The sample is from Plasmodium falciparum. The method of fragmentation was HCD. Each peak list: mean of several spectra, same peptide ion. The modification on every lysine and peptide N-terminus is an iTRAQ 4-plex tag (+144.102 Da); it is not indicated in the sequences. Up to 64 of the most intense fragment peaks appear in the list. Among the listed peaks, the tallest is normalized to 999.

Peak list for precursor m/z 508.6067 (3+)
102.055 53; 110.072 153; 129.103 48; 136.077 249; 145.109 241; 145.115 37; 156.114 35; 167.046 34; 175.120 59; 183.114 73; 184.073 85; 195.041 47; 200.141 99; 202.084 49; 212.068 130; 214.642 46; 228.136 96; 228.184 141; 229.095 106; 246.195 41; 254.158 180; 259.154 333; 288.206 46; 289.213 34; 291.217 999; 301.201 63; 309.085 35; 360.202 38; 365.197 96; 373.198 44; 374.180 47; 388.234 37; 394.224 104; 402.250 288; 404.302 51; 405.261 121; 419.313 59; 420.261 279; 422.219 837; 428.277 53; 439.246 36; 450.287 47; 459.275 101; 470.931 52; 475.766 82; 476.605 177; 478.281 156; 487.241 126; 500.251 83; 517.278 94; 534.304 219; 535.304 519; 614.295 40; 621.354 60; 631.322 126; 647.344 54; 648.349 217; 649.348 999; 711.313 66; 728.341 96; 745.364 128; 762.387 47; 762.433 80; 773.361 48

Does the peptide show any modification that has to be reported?
No reportable modification.

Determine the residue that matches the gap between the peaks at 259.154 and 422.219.
The gap equals 163.065 and corresponds to tyrosine (Y), which has a residue mass of 163.063.

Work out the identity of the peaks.
mz,ion
291.217,y(1)+
420.261,y(2)+
534.304,y(3)+
648.349,y(4)+
762.387,y(5)+
259.154,b(1)+
422.219,b(2)+
535.304,b(3)+
649.348,b(4)+
762.433,b(5)+
402.250,y(2)-H2O+
745.364,y(5)-NH3+
394.224,a(2)+
621.354,a(4)+
200.141,int(IN-CO)
228.136,int(IN)
229.095,int(NN)
102.055,Imm-E
136.077,Imm-Y
145.109,intact tag

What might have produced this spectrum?
NYININNNEK
Chance of being right: 0.99